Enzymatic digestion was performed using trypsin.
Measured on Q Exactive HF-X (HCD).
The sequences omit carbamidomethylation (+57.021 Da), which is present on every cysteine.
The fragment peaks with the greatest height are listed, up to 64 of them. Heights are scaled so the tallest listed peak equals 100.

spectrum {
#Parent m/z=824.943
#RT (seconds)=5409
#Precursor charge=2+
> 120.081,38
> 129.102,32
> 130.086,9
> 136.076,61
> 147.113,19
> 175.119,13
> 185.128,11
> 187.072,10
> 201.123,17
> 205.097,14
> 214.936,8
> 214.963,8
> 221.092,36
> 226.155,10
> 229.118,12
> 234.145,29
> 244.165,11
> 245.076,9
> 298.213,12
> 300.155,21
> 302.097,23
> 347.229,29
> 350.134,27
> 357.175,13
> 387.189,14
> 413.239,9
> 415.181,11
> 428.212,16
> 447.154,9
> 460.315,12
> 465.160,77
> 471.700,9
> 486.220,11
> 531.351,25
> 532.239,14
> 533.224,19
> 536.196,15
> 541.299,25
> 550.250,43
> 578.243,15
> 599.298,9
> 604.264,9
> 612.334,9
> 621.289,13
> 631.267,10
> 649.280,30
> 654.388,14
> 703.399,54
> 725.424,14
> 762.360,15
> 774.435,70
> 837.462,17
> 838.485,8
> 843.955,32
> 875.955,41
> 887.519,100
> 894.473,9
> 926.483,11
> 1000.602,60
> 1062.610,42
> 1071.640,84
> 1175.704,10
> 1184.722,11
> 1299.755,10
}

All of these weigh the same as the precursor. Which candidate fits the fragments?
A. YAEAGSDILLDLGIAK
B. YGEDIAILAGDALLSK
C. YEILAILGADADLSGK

B, peptide YGEDIAILAGDALLSK. Counting the matched b and y ions gives 1 for A, 18 for B and 2 for C.

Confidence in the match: 99%
Assignments:
129.10  y1-H2O
130.09  y1-NH3
136.08  immonium Y
147.11  y1
185.13  int(IA)
187.07  int(GE)
201.12  int(LS)
221.09  b2
229.12  int(DI)
234.15  y2
245.08  int(ED)
298.21  int(IAI)
300.16  int(DIA)
302.10  int(GED)
347.23  y3
350.13  b3
357.18  int(LAGD)
413.24  int(DIAI)
415.18  int(GEDI)
447.15  b4-H2O
460.32  y4
465.16  b4
531.35  y5
550.25  a5
578.24  b5
621.29  a6
631.27  b6-H2O
649.28  b6
703.40  y7
762.36  b7
774.44  y8
887.52  y9
1000.60  y10
1071.64  y11
1184.72  y12
1299.76  y13